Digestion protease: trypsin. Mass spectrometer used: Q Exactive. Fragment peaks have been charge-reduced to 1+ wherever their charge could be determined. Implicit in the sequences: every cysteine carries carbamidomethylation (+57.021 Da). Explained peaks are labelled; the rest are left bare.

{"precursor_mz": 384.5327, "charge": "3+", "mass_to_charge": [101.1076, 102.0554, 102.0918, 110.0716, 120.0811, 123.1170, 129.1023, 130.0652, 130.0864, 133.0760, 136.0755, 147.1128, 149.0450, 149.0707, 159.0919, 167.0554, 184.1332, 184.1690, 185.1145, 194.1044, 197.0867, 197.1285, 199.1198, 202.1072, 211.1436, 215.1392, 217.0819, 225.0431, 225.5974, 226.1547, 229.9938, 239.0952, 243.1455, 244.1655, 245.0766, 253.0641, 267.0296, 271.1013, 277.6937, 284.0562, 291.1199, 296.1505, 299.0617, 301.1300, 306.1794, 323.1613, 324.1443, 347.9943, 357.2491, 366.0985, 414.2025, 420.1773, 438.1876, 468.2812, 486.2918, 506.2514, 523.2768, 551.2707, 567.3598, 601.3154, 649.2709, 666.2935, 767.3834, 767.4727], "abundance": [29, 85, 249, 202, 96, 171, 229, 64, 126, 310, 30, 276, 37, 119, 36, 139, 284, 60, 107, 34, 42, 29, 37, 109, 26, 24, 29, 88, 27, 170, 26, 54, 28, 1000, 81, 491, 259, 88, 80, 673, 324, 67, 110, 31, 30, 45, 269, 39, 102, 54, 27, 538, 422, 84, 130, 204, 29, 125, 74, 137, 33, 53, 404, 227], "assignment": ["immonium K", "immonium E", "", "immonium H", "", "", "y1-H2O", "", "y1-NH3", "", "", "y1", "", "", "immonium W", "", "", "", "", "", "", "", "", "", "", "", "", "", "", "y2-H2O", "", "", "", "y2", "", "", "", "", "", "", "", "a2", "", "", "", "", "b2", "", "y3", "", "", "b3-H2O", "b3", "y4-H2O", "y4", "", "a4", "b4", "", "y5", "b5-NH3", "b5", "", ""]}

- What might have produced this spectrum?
  HWNLDELPK, 99%

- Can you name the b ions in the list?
  b2, b3, b4 and b5.